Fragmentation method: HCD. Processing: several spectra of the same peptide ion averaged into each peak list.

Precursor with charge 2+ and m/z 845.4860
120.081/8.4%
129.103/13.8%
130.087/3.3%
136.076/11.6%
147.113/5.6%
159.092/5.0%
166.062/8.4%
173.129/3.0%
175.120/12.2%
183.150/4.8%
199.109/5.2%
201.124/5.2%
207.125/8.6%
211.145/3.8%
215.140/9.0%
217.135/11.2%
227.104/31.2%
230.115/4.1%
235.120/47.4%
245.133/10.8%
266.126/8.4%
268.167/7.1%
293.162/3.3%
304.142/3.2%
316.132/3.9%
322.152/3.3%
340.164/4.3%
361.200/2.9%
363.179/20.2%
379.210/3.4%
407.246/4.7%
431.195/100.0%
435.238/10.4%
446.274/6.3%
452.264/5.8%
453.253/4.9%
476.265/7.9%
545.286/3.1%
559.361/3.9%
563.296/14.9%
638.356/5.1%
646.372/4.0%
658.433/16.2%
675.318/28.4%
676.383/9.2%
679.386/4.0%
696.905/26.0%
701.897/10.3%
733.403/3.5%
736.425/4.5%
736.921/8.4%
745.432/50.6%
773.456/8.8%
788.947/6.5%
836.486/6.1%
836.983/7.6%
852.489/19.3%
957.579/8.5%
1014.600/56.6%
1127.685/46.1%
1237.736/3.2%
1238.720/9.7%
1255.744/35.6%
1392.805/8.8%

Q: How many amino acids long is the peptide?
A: It contains 16 residues.

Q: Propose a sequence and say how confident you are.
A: {"ISPHQLGLADVLSALR": 0.99}

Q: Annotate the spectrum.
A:
  173.13 a2
  175.12 y1
  201.12 b2
  207.13 int. PH-CO
  235.12 int. PH
  266.13 int. HQ
  304.14 int. SPH-H2O
  322.15 int. SPH
  363.18 int. PHQ
  379.21 int. HQL
  407.25 a4
  435.24 b4
  446.27 y4
  476.27 int. PHQL
  545.29 b5-H2O
  559.36 y5
  563.30 b5
  646.37 int. PHQLGL
  658.43 y6
  676.38 b6
  696.91 y13^2+
  701.90 b14^2+
  733.40 b7
  736.43 y14-H2O^2+
  736.92 y14-NH3^2+
  745.43 y14^2+
  773.46 y7
  788.95 y15^2+
  836.49 precursor-H2O^2+
  836.98 precursor-NH3^2+
  957.58 y9
  1014.60 y10
  1127.69 y11
  1237.74 y12-H2O
  1238.72 y12-NH3
  1255.74 y12
  1392.81 y13

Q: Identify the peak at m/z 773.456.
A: The signal at m/z 773.456 is annotated y7: the last 7 residues (DVLSALR), charge 1+.